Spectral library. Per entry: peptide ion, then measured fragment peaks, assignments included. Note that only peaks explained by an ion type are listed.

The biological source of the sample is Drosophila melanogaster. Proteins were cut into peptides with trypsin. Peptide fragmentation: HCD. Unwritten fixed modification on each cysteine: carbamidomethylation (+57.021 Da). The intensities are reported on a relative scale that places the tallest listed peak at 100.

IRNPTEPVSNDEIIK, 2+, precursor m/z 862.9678
129.103 = 48 y1-H2O | 130.087 = 23 y1-NH3 | 147.113 = 73 y1 | 242.188 = 14 y2-H2O | 253.167 = 16 b2-NH3 | 260.198 = 69 y2 | 270.194 = 15 b2 | 373.281 = 17 y3 | 384.237 = 21 b3 | 502.326 = 23 y4
513.231 = 13 internal PVSND | 711.380 = 100 b6 | 907.504 = 42 b8 | 994.531 = 14 b9 | 1014.553 = 28 y9 | 1223.604 = 47 b11 | 1352.650 = 81 b12 | 1465.721 = 37 b13 | 1578.808 = 24 b14
Posterior probability: 99%

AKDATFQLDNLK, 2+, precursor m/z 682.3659
120.081 = 7 immonium F | 129.103 = 100 y1-H2O | 130.087 = 7 y1-NH3 | 147.113 = 11 y1 | 200.140 = 19 b2 | 297.157 = 6 b3-H2O | 315.167 = 11 b3 | 343.162 = 8 internal LDN | 357.214 = 10 y3-NH3 | 374.241 = 12 y3
487.253 = 4 b5 | 489.268 = 9 y4 | 602.353 = 11 y5 | 730.410 = 6 y6 | 877.483 = 13 y7 | 978.528 = 14 y8 | 1049.567 = 14 y9 | 1147.569 = 4 y10-NH3 | 1164.594 = 41 y10
Posterior probability: 99%

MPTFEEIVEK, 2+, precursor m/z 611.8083
104.054 = 87 immonium M | 120.082 = 100 immonium F | 129.103 = 83 y1-H2O | 130.087 = 46 y1-NH3 | 147.114 = 61 y1 | 201.107 = 17 a2 | 258.146 = 26 y2-H2O | 276.156 = 13 y2 | 330.150 = 17 b3 | 375.226 = 16 y3
488.308 = 12 y4 | 546.287 = 40 y9²⁺ | 604.265 = 25 internal PTFEE | 617.350 = 14 y5 | 717.348 = 21 internal PTFEEI | 746.395 = 48 y6 | 893.463 = 77 y7 | 994.512 = 69 y8 | 1091.572 = 49 y9
Posterior probability: 99%

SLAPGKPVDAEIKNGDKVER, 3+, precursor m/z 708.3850
173.129 = 81 a2 | 175.120 = 24 y1 | 201.124 = 100 b2 | 272.161 = 20 b3 | 283.178 = 76 internal PGK | 354.214 = 15 internal APGK | 371.229 = 14 internal EIK | 409.215 = 9 y7²⁺ | 529.802 = 9 y9²⁺ | 531.328 = 27 y4
618.003 = 18 y17³⁺ | 618.339 = 22 y17³⁺ M+1 | 629.841 = 13 y11²⁺ | 641.685 = 12 y18³⁺ | 687.358 = 9 y12²⁺ | 703.375 = 23 y6 | 785.419 = 79 y14²⁺ | 817.422 = 49 y7 | 926.505 = 54 y17²⁺ | 945.517 = 26 y8
962.021 = 9 y18²⁺ | 1058.598 = 13 y9 | 1065.561 = 10 b11 | 1258.678 = 10 y11
Posterior probability: 90%

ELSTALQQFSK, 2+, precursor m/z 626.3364
101.072 = 8 immonium Q | 102.056 = 15 a1 | 120.082 = 23 immonium F | 129.103 = 68 y1-H2O | 130.087 = 13 y1-NH3 | 147.113 = 20 y1 | 157.134 = 7 internal AL-CO | 185.129 = 7 internal AL | 201.124 = 8 internal LS | 215.140 = 100 a2
225.125 = 12 b2-H2O | 234.146 = 18 y2 | 243.135 = 23 b2 | 312.156 = 13 b3-H2O | 381.216 = 14 y3 | 413.205 = 7 b4-H2O | 484.243 = 11 b5-H2O | 492.248 = 11 y4-NH3 | 509.275 = 19 y4 | 619.321 = 11 y5-H2O
620.308 = 22 y5-NH3 | 637.334 = 35 y5 | 750.417 = 46 y6 | 821.456 = 38 y7 | 922.509 = 26 y8 | 1009.534 = 54 y9
Posterior probability: 99%

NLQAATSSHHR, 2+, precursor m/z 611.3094
101.072 = 39 immonium Q | 200.140 = 100 a2 | 228.135 = 66 b2 | 312.179 = 25 y2 | 356.194 = 46 b3 | 724.353 = 54 y6 | 795.388 = 86 y7 | 866.423 = 100 y8 | 994.482 = 75 y9
Posterior probability: 99%